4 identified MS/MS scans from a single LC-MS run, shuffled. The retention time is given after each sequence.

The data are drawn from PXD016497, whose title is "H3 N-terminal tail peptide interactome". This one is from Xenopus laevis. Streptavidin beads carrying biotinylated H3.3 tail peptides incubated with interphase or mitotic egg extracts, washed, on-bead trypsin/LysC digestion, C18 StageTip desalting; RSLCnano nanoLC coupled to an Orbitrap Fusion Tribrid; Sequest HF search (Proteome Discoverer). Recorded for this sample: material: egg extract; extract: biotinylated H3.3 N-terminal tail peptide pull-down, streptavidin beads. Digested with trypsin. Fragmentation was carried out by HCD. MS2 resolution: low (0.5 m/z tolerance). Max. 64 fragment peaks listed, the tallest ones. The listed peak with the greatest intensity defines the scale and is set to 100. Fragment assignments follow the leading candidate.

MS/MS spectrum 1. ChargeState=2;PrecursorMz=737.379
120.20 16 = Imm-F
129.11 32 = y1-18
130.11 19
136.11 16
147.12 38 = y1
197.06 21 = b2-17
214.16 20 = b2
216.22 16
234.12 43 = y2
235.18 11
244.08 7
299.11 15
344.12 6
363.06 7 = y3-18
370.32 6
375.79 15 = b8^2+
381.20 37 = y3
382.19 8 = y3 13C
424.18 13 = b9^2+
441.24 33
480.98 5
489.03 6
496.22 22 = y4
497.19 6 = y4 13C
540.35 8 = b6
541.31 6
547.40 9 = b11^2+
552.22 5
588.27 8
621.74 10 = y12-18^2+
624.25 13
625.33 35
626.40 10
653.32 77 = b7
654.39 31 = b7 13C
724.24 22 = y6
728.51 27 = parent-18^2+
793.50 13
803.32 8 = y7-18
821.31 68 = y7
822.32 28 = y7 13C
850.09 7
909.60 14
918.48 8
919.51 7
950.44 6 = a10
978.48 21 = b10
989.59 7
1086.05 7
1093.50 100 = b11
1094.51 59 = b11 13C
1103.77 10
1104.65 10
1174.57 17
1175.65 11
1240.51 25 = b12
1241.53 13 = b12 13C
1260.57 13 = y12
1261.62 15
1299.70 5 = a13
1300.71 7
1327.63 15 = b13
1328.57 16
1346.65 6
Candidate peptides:
1. GRPGATLPPMDFSK	99%
Elution time: 45.8 minutes

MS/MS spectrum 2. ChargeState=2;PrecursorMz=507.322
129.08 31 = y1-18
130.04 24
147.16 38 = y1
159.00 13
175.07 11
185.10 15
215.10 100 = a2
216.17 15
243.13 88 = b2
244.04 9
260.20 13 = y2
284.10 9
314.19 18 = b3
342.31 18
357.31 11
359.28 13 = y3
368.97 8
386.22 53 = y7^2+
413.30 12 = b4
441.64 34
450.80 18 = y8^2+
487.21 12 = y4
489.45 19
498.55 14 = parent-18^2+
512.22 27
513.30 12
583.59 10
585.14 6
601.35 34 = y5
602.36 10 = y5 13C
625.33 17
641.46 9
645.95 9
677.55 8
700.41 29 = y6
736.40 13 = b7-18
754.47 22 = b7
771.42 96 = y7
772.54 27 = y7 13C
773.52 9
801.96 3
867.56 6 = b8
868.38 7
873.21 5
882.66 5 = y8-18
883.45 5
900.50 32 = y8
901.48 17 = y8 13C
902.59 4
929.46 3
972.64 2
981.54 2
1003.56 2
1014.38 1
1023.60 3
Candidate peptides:
1. LEAVNKVIK	99%
Elution time: 66.4 minutes

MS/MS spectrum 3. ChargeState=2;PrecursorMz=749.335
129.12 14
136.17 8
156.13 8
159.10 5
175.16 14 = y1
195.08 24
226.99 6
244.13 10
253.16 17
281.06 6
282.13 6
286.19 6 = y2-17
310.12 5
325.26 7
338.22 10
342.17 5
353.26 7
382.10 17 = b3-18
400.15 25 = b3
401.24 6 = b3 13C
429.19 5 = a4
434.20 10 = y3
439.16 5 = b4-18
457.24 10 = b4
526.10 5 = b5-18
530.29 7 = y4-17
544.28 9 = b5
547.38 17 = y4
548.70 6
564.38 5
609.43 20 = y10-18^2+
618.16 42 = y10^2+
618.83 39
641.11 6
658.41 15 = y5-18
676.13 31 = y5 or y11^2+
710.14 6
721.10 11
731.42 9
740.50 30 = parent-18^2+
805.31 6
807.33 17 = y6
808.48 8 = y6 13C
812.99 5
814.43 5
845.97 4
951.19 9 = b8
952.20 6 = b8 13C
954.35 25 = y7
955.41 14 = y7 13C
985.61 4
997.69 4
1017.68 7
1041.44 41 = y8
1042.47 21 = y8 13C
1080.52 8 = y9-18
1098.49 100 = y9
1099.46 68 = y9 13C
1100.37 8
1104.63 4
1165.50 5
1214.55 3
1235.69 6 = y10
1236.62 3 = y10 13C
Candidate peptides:
1. FDHGSFMEIMQR	99%
Elution time: 79.2 minutes

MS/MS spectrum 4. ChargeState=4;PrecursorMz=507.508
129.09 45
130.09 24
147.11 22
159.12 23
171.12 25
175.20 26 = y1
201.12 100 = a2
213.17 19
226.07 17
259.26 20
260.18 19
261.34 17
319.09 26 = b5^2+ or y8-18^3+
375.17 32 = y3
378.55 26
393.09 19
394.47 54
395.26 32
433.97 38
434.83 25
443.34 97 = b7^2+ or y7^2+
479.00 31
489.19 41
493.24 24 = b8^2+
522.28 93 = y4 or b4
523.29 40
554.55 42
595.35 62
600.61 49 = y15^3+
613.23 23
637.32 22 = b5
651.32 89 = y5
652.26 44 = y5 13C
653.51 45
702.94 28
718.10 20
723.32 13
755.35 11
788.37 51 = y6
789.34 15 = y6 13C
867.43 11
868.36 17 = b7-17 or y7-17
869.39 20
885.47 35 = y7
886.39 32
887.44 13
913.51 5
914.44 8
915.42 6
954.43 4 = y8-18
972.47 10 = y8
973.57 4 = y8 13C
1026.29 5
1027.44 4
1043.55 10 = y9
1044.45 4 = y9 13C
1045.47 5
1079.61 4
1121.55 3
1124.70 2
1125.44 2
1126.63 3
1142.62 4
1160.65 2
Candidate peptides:
1. DLHRDFTVASPHEFVTR	99%
Elution time: 45.1 minutes